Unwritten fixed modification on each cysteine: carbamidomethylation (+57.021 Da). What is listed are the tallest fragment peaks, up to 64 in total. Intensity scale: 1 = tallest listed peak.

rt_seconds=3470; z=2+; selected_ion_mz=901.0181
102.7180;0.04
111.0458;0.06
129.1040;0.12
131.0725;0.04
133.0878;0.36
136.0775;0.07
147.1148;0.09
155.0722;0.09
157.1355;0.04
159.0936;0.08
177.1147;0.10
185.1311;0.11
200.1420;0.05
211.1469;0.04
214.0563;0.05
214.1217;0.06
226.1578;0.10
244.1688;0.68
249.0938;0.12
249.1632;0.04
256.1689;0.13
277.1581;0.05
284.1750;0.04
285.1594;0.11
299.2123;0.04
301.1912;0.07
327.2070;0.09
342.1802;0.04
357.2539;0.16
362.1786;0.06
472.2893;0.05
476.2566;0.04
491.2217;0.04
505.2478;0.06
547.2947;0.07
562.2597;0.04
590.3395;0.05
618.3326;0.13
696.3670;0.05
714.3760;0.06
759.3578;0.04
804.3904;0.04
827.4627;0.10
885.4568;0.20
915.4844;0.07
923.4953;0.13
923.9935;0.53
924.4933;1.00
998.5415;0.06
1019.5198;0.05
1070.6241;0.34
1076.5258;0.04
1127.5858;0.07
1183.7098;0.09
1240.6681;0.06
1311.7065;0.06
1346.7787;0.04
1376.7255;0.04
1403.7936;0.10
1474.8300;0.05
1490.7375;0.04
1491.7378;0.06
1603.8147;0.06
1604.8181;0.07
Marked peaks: y1 +K = 147.11 | y2 +P = 244.17 | y3 +I = 357.25 | y10 = 1070.62 | y11 +L = 1183.71 | y12 +Y = 1346.78 | y13 +G = 1403.79 | y14 +A = 1474.83 | b2 +IA = 185.13 | b3 +A = 256.17 | b4 +A = 327.21 | b7 +AGY = 618.33 | y1-H2O = 129.10 | y2-H2O = 226.16 | a2 = 157.14 | a4 = 299.21 | a7 = 590.34 | internal AAA = 214.12 | internal AAAA = 285.16 | Imm-Y = 136.08
Top candidate: IAAAAGYLPLSESSLIPK
Conf.: 99%
Next best: none in contention
Mods: none
Explained intensity: 37%
Bonds covered: 10 of 17
Neutral mass: 1800.022 Da
Order taken from the database: I1-A2, P9-L15
Probably co-isolated: TM[Oxidation]LEALEIPFEIDHK (2+), giving b2 = 249.09 | y2 = 284.18 | b3 = 362.18 | b4 = 491.22 | b5 = 562.26 | b7 = 804.39 | y7 = 885.46 | y8 = 998.54 | y9 = 1127.59 | y10 = 1240.67 | y11 = 1311.71

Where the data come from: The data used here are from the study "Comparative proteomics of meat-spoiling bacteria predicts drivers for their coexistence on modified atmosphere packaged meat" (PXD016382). Sample conditions: material: bacterial cells; medium: meat simulation medium; time: exponential growth phase. The protease here was trypsin. The measurements used Q Exactive HF-X as the mass spectrometer and HCD for fragmentation.